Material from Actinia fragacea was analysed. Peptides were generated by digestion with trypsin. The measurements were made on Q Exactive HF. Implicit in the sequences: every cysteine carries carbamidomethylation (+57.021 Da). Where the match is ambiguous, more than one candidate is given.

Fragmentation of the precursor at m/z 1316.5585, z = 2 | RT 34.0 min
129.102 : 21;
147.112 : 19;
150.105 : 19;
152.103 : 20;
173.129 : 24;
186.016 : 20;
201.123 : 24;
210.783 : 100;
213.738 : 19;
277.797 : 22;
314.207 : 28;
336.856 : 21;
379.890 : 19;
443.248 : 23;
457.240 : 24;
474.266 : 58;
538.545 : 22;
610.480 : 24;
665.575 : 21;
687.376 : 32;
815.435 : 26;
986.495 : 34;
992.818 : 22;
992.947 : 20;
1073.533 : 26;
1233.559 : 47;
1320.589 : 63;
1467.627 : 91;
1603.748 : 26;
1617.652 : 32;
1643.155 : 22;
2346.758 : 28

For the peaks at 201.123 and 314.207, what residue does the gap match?
The spacing comes out at 113.084. That corresponds to leucine or isoleucine (L/I), residue mass 113.084.

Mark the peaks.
{"y1-H2O+": 129.102, "y1+": 147.112, "a2+": 173.129, "b2+": 201.123, "b3+": 314.207, "b4+": 443.248, "y4-NH3+": 457.240, "y4+": 474.266, "y6+": 687.376, "y7+": 815.435, "y9+": 986.495, "y10+": 1073.533, "y11+": 1233.559, "y12+": 1320.589, "y13+": 1467.627, "y15-CH4SO+": 1603.748}

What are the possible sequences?
  SIIESCDCTVM[Oxidation]SCSGNQNVNNVK (99%)

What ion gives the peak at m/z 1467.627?
At m/z 1467.627 the ion is y13+, which denotes the last 13 residues (MSCSGNQNVNNVK), charge 1+.

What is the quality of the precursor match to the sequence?
m/z (calc) = 1316.5589; error = -0.3 ppm.